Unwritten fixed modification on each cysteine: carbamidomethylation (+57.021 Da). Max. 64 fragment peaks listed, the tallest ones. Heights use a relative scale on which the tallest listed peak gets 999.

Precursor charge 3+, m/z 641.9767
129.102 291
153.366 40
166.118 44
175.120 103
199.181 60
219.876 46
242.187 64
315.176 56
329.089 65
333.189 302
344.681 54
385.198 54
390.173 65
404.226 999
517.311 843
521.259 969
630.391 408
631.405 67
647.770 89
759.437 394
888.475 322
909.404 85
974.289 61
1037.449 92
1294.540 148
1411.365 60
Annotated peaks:
y1 +R: 175.120
y3 +GT: 333.189
y4 +A: 404.226
y5 +I: 517.311
y6 +L: 630.391
y7 +E: 759.437
y8 +E: 888.475
b2 +LK: 242.187
b6^2: 390.173
b10: 1294.540
b10^2: 647.770
y3-H2O: 315.176
Sequence: LKDQM(ox)M(ox)EQEELIAGTR (secure)
PTMs: oxidation on M5 and oxidation on M6
Formula: C78H134N22O30S2
Precursor error: +0.3 ppm
Explained intensity: 66%
Bond coverage: 9 of 15
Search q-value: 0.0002
Protein: Kinesin-like protein (LOC113504608, A0A7E5WR31)
Residues: 453-468
Measured neutral mass: 1922.908 Da

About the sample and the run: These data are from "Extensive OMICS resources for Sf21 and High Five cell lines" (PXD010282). The study's record names Spodoptera frugiperda and Trichoplusia ni. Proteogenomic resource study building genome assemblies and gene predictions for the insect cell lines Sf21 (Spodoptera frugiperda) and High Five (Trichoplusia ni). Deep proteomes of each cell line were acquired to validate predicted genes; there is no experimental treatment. Experimental condition: strain: High Five; material: cells; extract: tryptic peptides, high pH reversed-phase prefractionated; method: MaxQuant Andromeda peak list, HCD FTMS. The proteins had been digested by trypsin. Fragment peaks have been charge-reduced to 1+ wherever their charge could be determined.